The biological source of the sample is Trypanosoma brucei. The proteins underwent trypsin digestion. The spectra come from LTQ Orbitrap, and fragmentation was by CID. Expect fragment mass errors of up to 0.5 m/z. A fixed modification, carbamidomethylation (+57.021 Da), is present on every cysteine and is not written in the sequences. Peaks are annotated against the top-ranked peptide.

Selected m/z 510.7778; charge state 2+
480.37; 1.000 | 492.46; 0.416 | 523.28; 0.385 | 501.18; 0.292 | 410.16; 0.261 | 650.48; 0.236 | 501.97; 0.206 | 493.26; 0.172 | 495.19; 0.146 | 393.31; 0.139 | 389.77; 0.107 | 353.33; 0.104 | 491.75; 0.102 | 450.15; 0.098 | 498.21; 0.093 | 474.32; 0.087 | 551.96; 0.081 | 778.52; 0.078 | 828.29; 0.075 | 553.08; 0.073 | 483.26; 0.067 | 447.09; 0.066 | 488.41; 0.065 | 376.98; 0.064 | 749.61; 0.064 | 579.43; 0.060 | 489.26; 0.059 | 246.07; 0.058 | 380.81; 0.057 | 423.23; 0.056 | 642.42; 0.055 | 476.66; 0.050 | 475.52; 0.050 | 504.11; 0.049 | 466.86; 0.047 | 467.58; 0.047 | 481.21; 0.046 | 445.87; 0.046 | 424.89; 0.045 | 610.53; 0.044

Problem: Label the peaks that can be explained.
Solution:
246.07 → y2 +AR
393.31 → y3 +F
480.37 → y4 +S
650.48 → y6 +GL
778.52 → y7 +Q
389.77 → y7++
353.33 → b3-H2O
410.16 → b4-H2O
523.28 → b5-H2O
610.53 → b6-H2O
481.21 → y4 isotope

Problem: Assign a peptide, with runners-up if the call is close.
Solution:
* ELQGLSFAR, probability 99%

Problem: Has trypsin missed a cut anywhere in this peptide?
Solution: It has none.

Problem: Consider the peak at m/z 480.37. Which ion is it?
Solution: The ion at m/z 480.37 is y4, corresponding to the last 4 residues (SFAR), charge 1+.

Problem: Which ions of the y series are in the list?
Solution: y2, y3, y4, y6 and y7.

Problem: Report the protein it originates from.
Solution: Retrotransposon hot spot (RHS) protein, putative (3B10.140, D7SGA3), residues 645 to 653 (not unique: other genes encoding it, 3).